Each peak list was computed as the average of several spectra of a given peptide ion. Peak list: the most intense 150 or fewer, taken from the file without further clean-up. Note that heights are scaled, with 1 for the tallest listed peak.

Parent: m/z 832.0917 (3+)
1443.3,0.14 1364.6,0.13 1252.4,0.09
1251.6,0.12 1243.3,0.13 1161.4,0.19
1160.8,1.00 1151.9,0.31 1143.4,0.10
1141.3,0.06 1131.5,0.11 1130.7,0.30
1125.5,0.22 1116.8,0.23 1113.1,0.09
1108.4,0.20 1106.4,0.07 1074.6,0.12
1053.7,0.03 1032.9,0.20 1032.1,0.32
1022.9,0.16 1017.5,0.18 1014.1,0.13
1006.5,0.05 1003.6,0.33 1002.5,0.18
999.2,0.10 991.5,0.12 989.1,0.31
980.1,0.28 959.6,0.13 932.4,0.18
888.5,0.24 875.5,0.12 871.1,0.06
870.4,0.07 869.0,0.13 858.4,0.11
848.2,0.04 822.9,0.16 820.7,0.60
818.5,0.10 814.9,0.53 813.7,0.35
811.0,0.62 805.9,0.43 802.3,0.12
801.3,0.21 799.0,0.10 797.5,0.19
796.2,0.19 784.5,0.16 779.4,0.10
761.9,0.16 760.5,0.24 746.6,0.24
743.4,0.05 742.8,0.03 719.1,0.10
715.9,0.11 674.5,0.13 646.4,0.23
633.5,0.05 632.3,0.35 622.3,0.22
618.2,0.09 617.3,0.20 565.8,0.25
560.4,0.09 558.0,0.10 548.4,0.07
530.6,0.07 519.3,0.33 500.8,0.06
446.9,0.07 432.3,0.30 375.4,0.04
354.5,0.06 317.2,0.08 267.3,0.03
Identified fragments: y3 (317.2), y4 (432.3), y5 (519.3), y6 (632.3), y7 (760.5), y8 (888.5), y10 (1130.7), y11 2+ (622.3), y13 2+ (746.6), y18 2+ (1017.5), b5 (560.4), b8 (875.5), b9 (1003.6), b11 (1251.6), b18 2+ (1032.1), b21 2+ (1160.8), y7-NH3 (743.4), b21-H2O 2+ (1151.9), y10 isotope (1131.5), b11 isotope (1252.4)
Best candidate: LM[Oxidation]SLVSDLQTFLNQQQLSDAAR (0.99)
Chemical formula: C106H176N30O37S | Intensity explained: 34%

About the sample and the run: Sample from Schizosaccharomyces pombe. Fragmentation: CID. MS2 resolution: low (0.5 m/z tolerance).